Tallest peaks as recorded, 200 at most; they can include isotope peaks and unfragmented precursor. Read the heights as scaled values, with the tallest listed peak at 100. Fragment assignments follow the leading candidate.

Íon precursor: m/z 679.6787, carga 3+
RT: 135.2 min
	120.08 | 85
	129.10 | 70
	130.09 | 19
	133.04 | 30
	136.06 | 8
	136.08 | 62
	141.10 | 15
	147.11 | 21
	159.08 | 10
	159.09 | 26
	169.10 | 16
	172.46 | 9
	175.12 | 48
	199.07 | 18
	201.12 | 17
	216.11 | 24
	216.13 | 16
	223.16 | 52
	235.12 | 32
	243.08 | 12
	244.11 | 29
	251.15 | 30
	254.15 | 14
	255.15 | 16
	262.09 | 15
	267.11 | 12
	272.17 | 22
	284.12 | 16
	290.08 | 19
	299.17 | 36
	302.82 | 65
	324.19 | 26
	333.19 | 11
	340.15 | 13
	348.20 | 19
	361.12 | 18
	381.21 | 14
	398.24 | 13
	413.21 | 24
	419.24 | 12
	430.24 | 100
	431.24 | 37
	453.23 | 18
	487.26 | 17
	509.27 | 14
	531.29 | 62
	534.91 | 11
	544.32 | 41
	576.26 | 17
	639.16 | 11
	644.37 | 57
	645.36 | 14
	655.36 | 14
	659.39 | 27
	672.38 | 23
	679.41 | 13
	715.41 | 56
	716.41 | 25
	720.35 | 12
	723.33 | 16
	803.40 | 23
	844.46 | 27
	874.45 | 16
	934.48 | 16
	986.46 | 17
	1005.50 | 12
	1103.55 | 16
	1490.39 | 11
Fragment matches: y1+ = 175.12, y3+ = 333.19, y4+ = 430.24, y5+ = 531.29, y6+ = 644.37, y7+ = 715.41, y8+ = 844.46, y10+ = 1103.55, b2+ = 244.11, b6+ = 720.35, b8+ = 934.48, y4-NH3+ = 413.21, y9-H2O+ = 986.46, a2+ = 216.11, internal-C[+57.0215]EA = 361.12, immonium C(cam) = 133.04, immonium W = 159.09, y4+ isotope = 431.24, y7+ isotope = 716.41
ID: GWEPHITIVC[+57.0215]EALTPASR
Est. probability: 99%
Modified residues: carbamidomethylation on C10
Monoisotopic mass: 2036.0149 Da
Bond coverage: 10 of 17
Protein match: LysR-family transcriptional regulator (PMI3695, B4EXP5)
Protein positions: 94-111
Taxon: Proteus mirabilis
Precursor neutral mass: 2036.014 Da
Residues whose order the peaks leave open: G1-W2, E3-I6, T7-I8, V9-C10, A16-S17
Likely interfering peptide: HLPPTLMAQYYFGGAEDK [z=3] - y1+ = 147.11, b2+ = 251.15, b3+ = 348.20, y6+ = 576.26, b6+ = 659.39, y7+ = 723.33

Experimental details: Species in the dataset: Candida albicans and Proteus mirabilis HI4320. The sample was digested using trypsin. Mass spectrometer: Q Exactive HF.